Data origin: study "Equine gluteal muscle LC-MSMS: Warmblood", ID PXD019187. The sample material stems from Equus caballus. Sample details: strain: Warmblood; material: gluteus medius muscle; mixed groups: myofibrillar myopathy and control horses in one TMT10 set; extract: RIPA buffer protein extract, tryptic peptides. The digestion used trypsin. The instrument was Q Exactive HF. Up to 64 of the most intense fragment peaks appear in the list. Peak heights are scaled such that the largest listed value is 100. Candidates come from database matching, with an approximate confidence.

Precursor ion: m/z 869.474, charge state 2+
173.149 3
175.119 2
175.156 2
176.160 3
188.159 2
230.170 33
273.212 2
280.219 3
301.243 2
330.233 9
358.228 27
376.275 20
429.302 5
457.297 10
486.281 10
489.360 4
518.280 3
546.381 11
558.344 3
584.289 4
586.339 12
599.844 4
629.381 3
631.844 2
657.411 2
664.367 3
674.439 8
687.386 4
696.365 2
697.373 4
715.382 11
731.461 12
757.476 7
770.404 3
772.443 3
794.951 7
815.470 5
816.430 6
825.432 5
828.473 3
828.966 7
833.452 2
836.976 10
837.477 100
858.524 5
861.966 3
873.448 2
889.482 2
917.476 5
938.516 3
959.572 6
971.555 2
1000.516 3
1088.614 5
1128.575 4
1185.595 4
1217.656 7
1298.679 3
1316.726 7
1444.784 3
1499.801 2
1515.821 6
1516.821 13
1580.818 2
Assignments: 376.275 -> y1 | 489.360 -> y2 | 546.381 -> y3 | 674.439 -> y4 | 358.228 -> b1 | 457.297 -> b2 | 586.339 -> b3 | 715.382 -> b4 | 816.430 -> b5 | 917.476 -> b6 | 657.411 -> y4-NH3 | 757.476 -> y5-CH4SO | 858.524 -> y6-CH4SO | 959.572 -> y7-CH4SO | 1088.614 -> y8-CH4SO | 1217.656 -> y9-CH4SO | 1316.726 -> y10-CH4SO | 697.373 -> b4-H2O | 1000.516 -> b7-CH4SO | 1128.575 -> b8-CH4SO | 1185.595 -> b9-CH4SO | 1298.679 -> b10-CH4SO | 330.233 -> a1 | 429.302 -> a2 | 558.344 -> a3 | 687.386 -> a4 | 889.482 -> a6 | 837.477 -> parent-CH4SO++ | 230.170 -> cleaved tag
Leading candidate: (tmt)-QVEETTM(ox)QGLK(tmt)
Est. probability: 99%
Calculated mass: 1736.9384 Da
Share of listed intensity explained: 69%
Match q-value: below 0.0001
Protein match: Very long-chain specific acyl-CoA dehydrogenase, mitochondrial (ACADVL, A0A3Q2H2J1)
Position in protein: 127-137
Organism: Equus caballus
Observed mass: 1736.933 Da
Order not shown by the fragments: none